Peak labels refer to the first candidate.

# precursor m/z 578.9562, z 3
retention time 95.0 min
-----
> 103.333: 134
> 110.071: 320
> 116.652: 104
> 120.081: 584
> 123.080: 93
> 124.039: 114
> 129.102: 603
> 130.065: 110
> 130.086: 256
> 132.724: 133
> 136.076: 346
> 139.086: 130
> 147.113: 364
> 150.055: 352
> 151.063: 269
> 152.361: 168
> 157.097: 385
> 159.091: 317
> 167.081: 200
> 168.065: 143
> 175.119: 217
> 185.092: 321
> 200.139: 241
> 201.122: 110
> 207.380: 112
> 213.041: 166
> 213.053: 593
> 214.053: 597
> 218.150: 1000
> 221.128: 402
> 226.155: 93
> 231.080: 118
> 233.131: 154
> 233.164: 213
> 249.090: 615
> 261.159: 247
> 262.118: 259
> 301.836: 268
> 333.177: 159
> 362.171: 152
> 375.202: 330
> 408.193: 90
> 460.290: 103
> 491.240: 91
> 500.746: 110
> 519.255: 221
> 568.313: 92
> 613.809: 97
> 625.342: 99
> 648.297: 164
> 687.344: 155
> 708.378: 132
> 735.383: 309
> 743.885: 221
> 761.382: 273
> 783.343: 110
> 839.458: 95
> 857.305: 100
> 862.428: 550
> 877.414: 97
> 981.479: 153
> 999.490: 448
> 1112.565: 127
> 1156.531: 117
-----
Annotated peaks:
- 147.113: y1 +K
- 218.150: y2 +A
- 333.177: y3 +D
- 519.255: y4 +W
- 648.297: y5 +E
- 761.382: y6 +L
- 862.428: y7 +T
- 999.490: y8 +H
- 1112.565: y9 +I
- 613.809: y10^2 +N
- 687.344: y11^2 +F
- 743.885: y12^2 +L
- 249.090: b2 +TM[+15.9949]
- 362.171: b3 +L
- 129.102: y1-H2O
- 130.086: y1-NH3
- 200.139: y2-H2O
- 201.122: y2-NH3
- 981.479: y8-H2O
- 185.092: b2-CH4SO
- 231.080: b2-H2O
- 233.164: internal LF-CO
- 261.159: internal LF
- 262.118: internal FN
- 375.202: internal LFN
- 408.193: internal M[+15.9949]LF
- 110.071: H immonium
- 120.081: F immonium
- 159.091: W immonium
What it could be:
1) TM[+15.9949]LFNIHTLEWDAK (prob. 99%)
Mods: oxidation on M2
Calculated mass: 1733.8447 Da
Precursor error: +1.2 ppm
Matched intensity: 56%
Bond coverage: 12 of 13
Order not fixed by the main ion series: T1-M2

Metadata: The peptides result from digestion with trypsin. Instrument = Q Exactive HF.